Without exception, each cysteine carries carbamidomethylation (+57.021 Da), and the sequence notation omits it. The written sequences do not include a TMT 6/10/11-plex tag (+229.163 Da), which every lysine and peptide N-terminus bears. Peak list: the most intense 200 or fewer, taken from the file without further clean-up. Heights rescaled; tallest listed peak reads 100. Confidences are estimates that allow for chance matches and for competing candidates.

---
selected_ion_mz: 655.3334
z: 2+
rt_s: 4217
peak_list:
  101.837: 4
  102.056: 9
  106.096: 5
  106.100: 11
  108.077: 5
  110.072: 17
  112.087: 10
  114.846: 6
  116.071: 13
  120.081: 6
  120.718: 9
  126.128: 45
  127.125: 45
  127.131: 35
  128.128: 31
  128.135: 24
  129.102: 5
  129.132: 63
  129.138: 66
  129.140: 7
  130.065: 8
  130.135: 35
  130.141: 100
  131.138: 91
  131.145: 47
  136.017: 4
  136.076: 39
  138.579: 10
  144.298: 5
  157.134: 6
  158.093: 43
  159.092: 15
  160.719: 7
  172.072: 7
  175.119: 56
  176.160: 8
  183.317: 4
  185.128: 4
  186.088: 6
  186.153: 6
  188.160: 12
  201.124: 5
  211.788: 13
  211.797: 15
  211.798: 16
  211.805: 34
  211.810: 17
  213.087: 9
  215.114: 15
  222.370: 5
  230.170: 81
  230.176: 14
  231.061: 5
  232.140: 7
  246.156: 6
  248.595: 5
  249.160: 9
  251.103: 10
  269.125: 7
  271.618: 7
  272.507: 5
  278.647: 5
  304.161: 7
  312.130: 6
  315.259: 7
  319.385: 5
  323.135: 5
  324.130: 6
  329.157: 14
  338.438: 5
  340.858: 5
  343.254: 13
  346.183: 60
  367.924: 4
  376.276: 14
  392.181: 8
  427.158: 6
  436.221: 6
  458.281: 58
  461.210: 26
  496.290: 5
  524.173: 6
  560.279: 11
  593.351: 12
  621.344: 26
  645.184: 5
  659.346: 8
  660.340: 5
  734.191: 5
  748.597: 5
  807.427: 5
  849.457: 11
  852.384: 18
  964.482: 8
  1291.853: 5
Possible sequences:
#1 LDYIDDNGR (99%)
Modifications: only the fixed ones | Molecular formula: C53[13C]4H89N14[15N]O20 | Calculated mass: 1308.6513 Da | Bond coverage: 7 of 8 | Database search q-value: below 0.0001
Peaks accounted for: 130.141 reporter ion, 131.138 reporter ion, 230.170 tag ion, 129.138 reporter ion, 129.132 reporter ion, 346.183 y3, 458.281 b2, 175.119 y1, 131.145 reporter ion, 126.128 reporter ion, 127.125 reporter ion, 158.093 y1-17, 136.076 imm(Y), 130.135 reporter ion, 127.131 reporter ion, 128.128 reporter ion, 621.344 b3, 461.210 y4, 128.135 reporter ion, 852.384 y7, 215.114 y2-17, 329.157 y3-17, 343.254 b1, 593.351 a3, 849.457 b5, 112.087 imm(R-17), 392.181 int. DYI, 964.482 b6, 232.140 y2, 129.140 reporter ion, 315.259 a1, 172.072 int. NG, 231.061 int. DD

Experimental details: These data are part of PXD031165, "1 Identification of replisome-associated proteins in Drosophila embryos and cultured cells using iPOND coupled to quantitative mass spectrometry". Taxonomy: Drosophila melanogaster. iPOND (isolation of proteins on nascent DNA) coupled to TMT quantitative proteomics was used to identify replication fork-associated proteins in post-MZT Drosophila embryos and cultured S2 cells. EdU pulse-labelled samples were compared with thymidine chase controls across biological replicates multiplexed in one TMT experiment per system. Sample details: material: whole embryos; time: 3-5 h after egg laying (post-MZT); extract: iPOND streptavidin pull-down of EdU-labelled nascent chromatin; multiplexed conditions: EdU pulse and thymidine chase replicates. The protease used was trypsin. Which fragmentation method? HCD.